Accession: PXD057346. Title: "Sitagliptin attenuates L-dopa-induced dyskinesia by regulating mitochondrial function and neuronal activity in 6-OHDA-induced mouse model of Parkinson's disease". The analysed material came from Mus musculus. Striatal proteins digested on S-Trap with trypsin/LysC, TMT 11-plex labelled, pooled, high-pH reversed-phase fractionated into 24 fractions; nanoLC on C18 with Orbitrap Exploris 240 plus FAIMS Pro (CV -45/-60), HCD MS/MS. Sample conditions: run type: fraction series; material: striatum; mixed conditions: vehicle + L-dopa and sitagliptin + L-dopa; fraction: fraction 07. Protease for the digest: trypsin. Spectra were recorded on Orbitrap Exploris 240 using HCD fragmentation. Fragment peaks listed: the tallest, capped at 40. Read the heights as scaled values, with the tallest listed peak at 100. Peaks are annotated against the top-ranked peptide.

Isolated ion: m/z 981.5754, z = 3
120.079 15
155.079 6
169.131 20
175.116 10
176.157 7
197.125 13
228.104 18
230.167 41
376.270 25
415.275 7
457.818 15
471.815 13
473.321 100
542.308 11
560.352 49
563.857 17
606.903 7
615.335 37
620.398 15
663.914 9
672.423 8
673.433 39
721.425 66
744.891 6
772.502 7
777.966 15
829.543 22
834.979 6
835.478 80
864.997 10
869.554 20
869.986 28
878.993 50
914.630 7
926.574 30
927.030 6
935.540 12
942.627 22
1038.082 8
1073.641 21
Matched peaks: 376.27 is y1 +K[TMT6plex]; 473.32 is y2 +P; 560.35 is y3 +S; 673.43 is y4 +L; 772.50 is y5 +V; 869.55 is y6 +P; 926.57 is y7 +G; 1073.64 is y8 +F; 829.54 is b3 +[TMT6plex]-IEK[TMT6plex]; 415.28 is b3^2; 942.63 is b4 +L; 471.82 is b4^2; 563.86 is b6^2 +PS; 620.40 is b7^2 +I; 663.91 is b8^2 +S; 721.43 is b9^2 +D; 777.97 is b10^2 +L; 835.48 is b11^2 +D; 878.99 is b12^2 +S; 935.54 is b13^2 +I; 869.99 is b12-18^2; 927.03 is b13-17^2; 914.63 is a4; 155.08 is internal GP; 169.13 is internal PV-28; 197.13 is internal PV; 120.08 is imm. F; 230.17 is tag ion
Proposed peptide: [TMT6plex]-IEK[TMT6plex]LPSISDLDSIFGPVLSPK[TMT6plex] (confidence 99%)
Error: -10.3 ppm
Matched intensity: 84%
Bond coverage: 17 of 20
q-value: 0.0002
From protein: SH3-containing GRB2-like protein 3-interacting protein 1 (Sgip1, Q8VD37)
Location: 282-302
Taxon: Mus musculus
Precursor neutral mass: 2941.704 Da
Residues the ladder does not order: I1-K3, P5-S6